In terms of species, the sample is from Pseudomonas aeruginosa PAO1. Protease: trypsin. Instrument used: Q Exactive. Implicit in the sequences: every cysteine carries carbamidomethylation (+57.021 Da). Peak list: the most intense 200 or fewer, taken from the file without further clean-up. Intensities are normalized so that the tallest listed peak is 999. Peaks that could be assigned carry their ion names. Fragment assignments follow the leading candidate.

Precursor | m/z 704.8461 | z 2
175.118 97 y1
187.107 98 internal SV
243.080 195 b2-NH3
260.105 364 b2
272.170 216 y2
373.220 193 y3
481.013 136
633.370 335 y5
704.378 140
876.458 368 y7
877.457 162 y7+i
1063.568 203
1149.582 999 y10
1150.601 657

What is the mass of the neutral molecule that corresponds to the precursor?
1407.678 Da. Working: subtract the proton mass 1.00728 from the m/z, then multiply by 2.

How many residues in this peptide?
A total of 12 residues.

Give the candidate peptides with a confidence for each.
MQSSVNEFLTPR
Conf.: 0.99

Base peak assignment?
The peak at m/z 1149.582 comes from y10, that is, the last 10 residues (SSVNEFLTPR), charge 1+.